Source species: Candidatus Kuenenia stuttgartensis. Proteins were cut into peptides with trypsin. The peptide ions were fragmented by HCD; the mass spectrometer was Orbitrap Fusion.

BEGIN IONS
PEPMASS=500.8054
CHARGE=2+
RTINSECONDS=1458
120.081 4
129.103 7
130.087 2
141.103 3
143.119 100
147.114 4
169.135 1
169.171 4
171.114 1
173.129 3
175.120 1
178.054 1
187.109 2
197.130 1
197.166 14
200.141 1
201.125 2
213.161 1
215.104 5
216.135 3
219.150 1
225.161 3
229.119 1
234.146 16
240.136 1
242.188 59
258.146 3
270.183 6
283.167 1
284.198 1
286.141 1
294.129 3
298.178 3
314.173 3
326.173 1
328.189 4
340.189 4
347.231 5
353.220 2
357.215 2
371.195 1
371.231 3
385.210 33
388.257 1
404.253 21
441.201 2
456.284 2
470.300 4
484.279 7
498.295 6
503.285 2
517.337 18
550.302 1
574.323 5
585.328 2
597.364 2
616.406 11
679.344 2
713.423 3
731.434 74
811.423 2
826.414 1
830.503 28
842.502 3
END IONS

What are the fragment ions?
147.114 -> y(1), 234.146 -> y(2), 347.231 -> y(3), 404.253 -> y(4), 517.337 -> y(5), 616.406 -> y(6), 731.434 -> y(7), 830.503 -> y(8), 171.114 -> b(1), 270.183 -> b(2), 385.210 -> b(3), 484.279 -> b(4), 597.364 -> b(5), 129.103 -> y(1)-H2O, 130.087 -> y(1)-NH3, 216.135 -> y(2)-H2O, 713.423 -> y(7)-H2O, 143.119 -> a(1), 242.188 -> a(2), 357.215 -> a(3), 456.284 -> a(4), 173.129 -> internal IS-CO, 187.109 -> internal VD-CO, 201.125 -> internal IS, 213.161 -> internal VI, 215.104 -> internal VD, 240.136 -> internal GIS-H2O, 258.146 -> internal GIS, 284.198 -> internal IGI, 314.173 -> internal VDV, 328.189 -> internal DVI, 371.231 -> internal IGIS

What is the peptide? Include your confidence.
(cam)-LVDVIGISK
Probability correct: 85%

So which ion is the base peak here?
At m/z 143.119: a(1), corresponding to the first residue (L), charge 1+, minus CO.

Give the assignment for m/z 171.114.
That's b(1) at m/z 171.114, in other words the first residue (L), charge 1+.

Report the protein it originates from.
Large ribosomal subunit protein uL3 (rplC, A0A2C9CKH7, Kuenenia stuttgartiensis), residues 107 to 115.

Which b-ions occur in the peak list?
b1, b2, b3, b4 and b5.